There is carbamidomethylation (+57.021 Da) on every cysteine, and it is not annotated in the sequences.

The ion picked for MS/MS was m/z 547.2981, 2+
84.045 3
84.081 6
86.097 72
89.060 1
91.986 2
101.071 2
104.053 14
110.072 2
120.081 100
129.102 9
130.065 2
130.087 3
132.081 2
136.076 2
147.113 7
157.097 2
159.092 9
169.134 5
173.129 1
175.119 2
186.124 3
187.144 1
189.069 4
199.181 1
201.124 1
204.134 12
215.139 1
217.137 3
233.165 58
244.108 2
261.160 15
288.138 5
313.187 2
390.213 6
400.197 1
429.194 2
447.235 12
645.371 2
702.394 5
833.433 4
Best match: FLMGVVGWGK [very strong, 99%]
Theoretical neutral mass: 1092.5790 Da
Mass error: +2.4 ppm
Share of listed intensity explained: 91%
Cleavages seen: 7 of 9
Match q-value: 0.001
Precursor neutral mass: 1092.582 Da
Ions assigned: 84.08 is imm K-17; 86.10 is imm L/I; 104.05 is imm M; 120.08 is imm F; 129.10 is y1-18; 130.09 is y1-17; 147.11 is y1; 157.10 is internal GV; 159.09 is imm W; 186.12 is y2-18; 189.07 is internal MG; 204.13 is y2; 233.17 is a2; 244.11 is internal GW; 261.16 is b2; 288.14 is internal MGV; 313.19 is internal GVVG; 390.21 is y3; 400.20 is internal VGWG; 447.24 is y4; 645.37 is y6; 702.39 is y7; 833.43 is y8

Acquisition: The sample: organism: Vibrio anguillarum. The protease used was trypsin. Peptides were fragmented with HCD and the spectra were recorded on Q Exactive.